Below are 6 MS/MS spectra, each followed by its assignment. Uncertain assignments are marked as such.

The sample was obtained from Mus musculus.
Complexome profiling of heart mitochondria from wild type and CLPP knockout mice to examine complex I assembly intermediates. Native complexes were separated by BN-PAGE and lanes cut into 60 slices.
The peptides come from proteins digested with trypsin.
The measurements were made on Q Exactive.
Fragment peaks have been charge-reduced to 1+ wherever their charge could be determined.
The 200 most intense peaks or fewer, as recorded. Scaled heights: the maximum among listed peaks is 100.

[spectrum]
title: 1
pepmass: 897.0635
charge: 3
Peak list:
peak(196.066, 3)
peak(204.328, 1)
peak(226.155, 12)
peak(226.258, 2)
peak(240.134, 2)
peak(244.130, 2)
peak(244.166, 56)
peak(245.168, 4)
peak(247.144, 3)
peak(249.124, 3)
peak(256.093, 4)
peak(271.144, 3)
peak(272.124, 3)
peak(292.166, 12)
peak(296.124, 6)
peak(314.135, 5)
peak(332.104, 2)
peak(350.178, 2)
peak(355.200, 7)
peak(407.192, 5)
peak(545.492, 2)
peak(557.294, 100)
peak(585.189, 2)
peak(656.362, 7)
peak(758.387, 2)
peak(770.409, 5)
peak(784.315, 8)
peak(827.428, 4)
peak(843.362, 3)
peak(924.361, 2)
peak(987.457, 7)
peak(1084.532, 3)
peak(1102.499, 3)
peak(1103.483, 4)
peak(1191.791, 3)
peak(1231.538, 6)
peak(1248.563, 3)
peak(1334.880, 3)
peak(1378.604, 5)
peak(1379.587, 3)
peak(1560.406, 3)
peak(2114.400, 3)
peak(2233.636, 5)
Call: YKDSAQKDDM[Oxidation]IFEDC[Carbamidomethyl]GNVPSEPK (firm)
Matched intensity: 78% | Order not fixed by the main ion series: Y1-K2, S4-I11, P19-E21, P22-K23
Peak identities:
- y2-H2O, 226.155
- internal-KD, 244.130
- y2, 244.166
- y2+i, 245.168
- b2, 292.166
- internal-PSE-H2O, 296.124
- internal-PSE, 314.135
- internal-C[Carbamidomethyl]GN, 332.104
- y3-H2O, 355.200
- b3, 407.192
- y5, 557.294
- y6, 656.362
- y7, 770.409
- y8, 827.428
- b14-NH3^2, 843.362
- y9, 987.457
- y10, 1102.499
- y11, 1231.538
- y12, 1378.604

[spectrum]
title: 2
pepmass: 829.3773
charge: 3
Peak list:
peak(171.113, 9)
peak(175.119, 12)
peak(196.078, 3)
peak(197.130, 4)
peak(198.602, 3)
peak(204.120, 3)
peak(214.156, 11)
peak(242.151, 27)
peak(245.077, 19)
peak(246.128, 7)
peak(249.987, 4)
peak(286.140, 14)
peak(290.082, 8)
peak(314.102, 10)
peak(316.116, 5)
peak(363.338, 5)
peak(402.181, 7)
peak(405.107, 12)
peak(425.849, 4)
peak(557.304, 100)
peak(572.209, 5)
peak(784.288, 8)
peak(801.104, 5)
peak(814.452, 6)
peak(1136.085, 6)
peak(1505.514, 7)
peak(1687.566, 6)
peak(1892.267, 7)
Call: VADEC[Carbamidomethyl]IQIM[Oxidation]GGM[Oxidation]GFMKEPGVER (speculative); or VADEC[Carbamidomethyl]IQIM[Oxidation]GGMGFM[Oxidation]KEPGVER (speculative); or VADEC[Carbamidomethyl]IQIMGGM[Oxidation]GFM[Oxidation]KEPGVER (speculative)
Peak identities (first sequence):
- b2, 171.113
- y1, 175.119
- internal-IQ-CO, 214.156
- internal-IQ, 242.151
- internal-DE, 245.077
- b3, 286.140
- internal-EC[Carbamidomethyl], 290.082
- internal-ADE, 316.116
- internal-C[Carbamidomethyl]IQ, 402.181
- internal-DEC[Carbamidomethyl], 405.107
- y5, 557.304

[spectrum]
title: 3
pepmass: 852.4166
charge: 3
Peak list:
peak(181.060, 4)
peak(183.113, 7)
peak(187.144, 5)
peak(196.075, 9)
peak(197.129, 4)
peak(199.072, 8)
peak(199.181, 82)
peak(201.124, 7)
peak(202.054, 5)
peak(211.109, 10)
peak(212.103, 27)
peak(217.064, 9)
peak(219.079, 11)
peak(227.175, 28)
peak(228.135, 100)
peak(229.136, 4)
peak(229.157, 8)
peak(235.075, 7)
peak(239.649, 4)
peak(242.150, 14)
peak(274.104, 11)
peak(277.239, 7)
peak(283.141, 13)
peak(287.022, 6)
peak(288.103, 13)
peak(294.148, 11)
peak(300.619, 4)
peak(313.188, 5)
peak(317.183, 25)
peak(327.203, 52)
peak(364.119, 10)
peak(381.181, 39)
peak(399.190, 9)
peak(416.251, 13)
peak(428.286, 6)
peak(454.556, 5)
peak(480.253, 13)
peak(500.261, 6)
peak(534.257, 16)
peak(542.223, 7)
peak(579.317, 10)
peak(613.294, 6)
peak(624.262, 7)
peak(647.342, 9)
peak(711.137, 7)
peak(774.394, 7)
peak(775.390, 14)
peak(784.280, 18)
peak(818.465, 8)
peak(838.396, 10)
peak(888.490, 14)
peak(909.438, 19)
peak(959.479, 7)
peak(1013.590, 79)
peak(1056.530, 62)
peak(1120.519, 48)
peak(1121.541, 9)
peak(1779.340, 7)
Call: LISGEFIGALAM[Oxidation]SEPNAGSDVVSM[Oxidation]K (good)
Matched intensity: 48% | Order not fixed by the main ion series: G4-F6, I7-A9, L10-E14, P15-N16, G18-D20, M24-K25
Peak identities:
- a2, 199.181
- b2, 227.175
- internal-IGA, 242.150
- internal-SGE, 274.104
- internal-PNA, 283.141
- y2, 294.148
- internal-GALA, 313.188
- y3-CH4SO, 317.183
- internal-M[Oxidation]SE, 364.119
- y3, 381.181
- y4-CH4SO, 416.251
- y4, 480.253
- internal-PNAGSD, 542.223
- y5, 579.317
- b6, 647.342
- y8, 838.396
- b9, 888.490
- y9, 909.438
- y10-CH4SO, 959.479
- y11-CH4SO, 1056.530
- y11, 1120.519
- y22^2, 1121.541

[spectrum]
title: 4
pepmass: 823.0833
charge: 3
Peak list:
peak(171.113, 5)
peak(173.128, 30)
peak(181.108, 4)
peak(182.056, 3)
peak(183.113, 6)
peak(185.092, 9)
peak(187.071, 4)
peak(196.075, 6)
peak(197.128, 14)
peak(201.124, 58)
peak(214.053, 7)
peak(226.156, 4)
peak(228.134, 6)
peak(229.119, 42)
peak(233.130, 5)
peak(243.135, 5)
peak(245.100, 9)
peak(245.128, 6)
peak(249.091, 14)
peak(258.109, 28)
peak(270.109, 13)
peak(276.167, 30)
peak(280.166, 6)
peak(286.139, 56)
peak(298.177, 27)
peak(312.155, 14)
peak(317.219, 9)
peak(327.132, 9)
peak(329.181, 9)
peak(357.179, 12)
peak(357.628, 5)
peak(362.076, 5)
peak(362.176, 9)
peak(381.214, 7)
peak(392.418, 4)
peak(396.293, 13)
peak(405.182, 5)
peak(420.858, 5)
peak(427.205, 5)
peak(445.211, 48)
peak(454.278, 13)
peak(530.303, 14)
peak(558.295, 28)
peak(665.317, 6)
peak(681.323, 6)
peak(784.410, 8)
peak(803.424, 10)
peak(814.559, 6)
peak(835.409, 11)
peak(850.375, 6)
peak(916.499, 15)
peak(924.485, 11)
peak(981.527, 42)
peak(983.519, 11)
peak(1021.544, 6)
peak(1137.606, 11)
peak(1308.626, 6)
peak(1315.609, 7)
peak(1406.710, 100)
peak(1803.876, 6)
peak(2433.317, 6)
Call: VEGAFPVTM[Oxidation]LPGDGVGPELMHAVK (good)
Matched intensity: 66% | Order not fixed by the main ion series: V1-E2, F5-L10, P11-D13, G14-V15, P17-M20, A22-K24
Peak identities:
- internal-AV, 171.113
- internal-EG, 187.071
- internal-PV, 197.128
- a2, 201.124
- b2, 229.119
- internal-EL, 243.135
- internal-FP, 245.128
- internal-TM[Oxidation], 249.091
- internal-EGA, 258.109
- internal-PGD, 270.109
- internal-PVT-H2O, 280.166
- b3, 286.139
- internal-PVT, 298.177
- y3, 317.219
- internal-PGDG, 327.132
- a4, 329.181
- b4, 357.179
- internal-TM[Oxidation]L, 362.176
- internal-PVTM[Oxidation], 445.211
- y4, 454.278
- internal-PVTM[Oxidation]L, 558.295
- y8, 924.485
- y9, 981.527
- y11, 1137.606
- y14, 1406.710

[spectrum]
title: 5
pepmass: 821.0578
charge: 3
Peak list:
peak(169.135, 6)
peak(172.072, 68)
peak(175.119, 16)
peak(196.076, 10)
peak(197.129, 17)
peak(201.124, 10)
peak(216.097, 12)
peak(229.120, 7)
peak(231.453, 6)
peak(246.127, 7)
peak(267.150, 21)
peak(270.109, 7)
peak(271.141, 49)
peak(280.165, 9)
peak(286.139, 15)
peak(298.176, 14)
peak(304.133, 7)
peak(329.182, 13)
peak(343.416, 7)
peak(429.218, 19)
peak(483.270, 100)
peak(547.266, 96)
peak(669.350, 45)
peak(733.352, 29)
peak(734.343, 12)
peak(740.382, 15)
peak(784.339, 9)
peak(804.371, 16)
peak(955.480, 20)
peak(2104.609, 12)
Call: GNVLEGGDVSGALC[Carbamidomethyl]ISQAWPGM[Oxidation]AR (good)
Matched intensity: 70% | Order not fixed by the main ion series: G1-N2, L4-A18, P20-A23
Peak identities:
- b2, 172.072
- y1, 175.119
- internal-IS, 201.124
- internal-SQ, 216.097
- b3, 271.141
- internal-ISQ, 329.182
- y5-CH4SO, 483.270
- y5, 547.266
- y6-CH4SO, 669.350
- y6, 733.352
- y7-CH4SO, 740.382
- y9-CH4SO, 955.480

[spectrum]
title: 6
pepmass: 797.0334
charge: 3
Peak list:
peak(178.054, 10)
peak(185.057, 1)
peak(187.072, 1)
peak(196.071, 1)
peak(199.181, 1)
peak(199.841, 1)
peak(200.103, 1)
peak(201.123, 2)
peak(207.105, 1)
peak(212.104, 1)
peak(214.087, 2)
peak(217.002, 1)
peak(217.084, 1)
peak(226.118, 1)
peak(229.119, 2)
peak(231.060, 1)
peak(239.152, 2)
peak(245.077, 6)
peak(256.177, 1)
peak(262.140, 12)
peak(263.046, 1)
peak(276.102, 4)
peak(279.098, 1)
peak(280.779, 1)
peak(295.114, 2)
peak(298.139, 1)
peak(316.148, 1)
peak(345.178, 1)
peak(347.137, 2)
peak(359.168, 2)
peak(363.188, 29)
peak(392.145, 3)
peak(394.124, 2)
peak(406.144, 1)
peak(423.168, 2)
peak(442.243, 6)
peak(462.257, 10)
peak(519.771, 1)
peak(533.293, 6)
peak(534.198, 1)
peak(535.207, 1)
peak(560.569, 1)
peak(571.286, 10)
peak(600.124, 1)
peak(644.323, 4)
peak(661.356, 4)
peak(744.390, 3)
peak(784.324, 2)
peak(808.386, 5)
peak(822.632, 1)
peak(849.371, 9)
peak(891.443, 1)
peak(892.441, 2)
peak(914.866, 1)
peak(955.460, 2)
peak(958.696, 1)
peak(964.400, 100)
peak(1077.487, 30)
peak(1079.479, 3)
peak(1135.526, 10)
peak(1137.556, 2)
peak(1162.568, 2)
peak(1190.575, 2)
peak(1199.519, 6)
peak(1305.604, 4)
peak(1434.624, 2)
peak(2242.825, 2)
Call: VRGEEYDDLLDEFM[Oxidation]QAVTDK (firm)
Matched intensity: 88% | Order not fixed by the main ion series: V1-R2, G3-E4, Y6-D7, D19-K20
Peak identities:
- internal-GE, 187.072
- internal-QA, 200.103
- internal-VT, 201.123
- internal-TD, 217.084
- internal-DL, 229.119
- internal-DD, 231.060
- b2-NH3, 239.152
- internal-DE, 245.077
- b2, 256.177
- y2, 262.140
- internal-M[Oxidation]Q, 276.102
- internal-YD, 279.098
- internal-FM[Oxidation], 295.114
- internal-VTD-H2O, 298.139
- internal-VTD, 316.148
- y3-H2O, 345.178
- internal-M[Oxidation]QA, 347.137
- b6-NH3^2, 359.168
- y3, 363.188
- internal-DEF, 392.145
- internal-YDD, 394.124
- internal-FM[Oxidation]Q, 423.168
- b4, 442.243
- y4, 462.257
- y5, 533.293
- b5, 571.286
- y6-NH3, 644.323
- y6, 661.356
- y7-CH4SO, 744.390
- y7, 808.386
- b7, 849.371
- y8, 955.460
- b8, 964.400
- b9, 1077.487
- y10-CH4SO, 1135.526
- a10, 1162.568
- b10, 1190.575
- y10, 1199.519
- b11, 1305.604
- b12, 1434.624